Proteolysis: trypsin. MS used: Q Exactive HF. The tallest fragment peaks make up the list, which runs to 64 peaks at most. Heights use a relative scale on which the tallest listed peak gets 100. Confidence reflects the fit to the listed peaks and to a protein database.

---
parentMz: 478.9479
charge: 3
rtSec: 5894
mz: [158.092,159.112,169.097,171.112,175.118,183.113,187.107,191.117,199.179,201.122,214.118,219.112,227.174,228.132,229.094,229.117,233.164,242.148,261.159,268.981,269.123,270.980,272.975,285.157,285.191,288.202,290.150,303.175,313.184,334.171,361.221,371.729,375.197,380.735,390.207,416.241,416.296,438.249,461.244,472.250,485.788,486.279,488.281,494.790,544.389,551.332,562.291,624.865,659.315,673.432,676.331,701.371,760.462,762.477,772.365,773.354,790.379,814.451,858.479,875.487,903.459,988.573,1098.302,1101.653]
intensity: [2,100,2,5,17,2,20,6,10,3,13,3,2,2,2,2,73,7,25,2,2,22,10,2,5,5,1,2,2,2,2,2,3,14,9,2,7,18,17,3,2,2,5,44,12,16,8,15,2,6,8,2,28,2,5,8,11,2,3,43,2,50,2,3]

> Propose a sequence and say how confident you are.
SVFIIDSEKKLR 99%

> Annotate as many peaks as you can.
158.092 (y1-NH3); 159.112 (a2); 169.097 (b2-H2O); 175.118 (y1); 187.107 (b2); 199.179 (II-CO internal); 201.122 (ID-CO internal); 227.174 (II internal); 229.117 (ID internal); 233.164 (FI-CO internal); 261.159 (FI internal); 288.202 (y2); 334.171 (b3); 371.729 (y6-H2O++); 380.735 (y6++); 416.296 (y3); 438.249 (y7++); 485.788 (y8-H2O++); 486.279 (y8-NH3++); 494.790 (y8++); 544.389 (y4); 551.332 (y9++); 624.865 (y10++); 673.432 (y5); 760.462 (y6); 875.487 (y7); 988.573 (y8); 1101.653 (y9)

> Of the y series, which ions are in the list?
y1, y2, y3, y4, y5, y6, y7, y8, y9 and y10.

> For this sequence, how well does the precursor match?
The theoretical value, m/z 478.9487, yields a relative error of -1.6 ppm.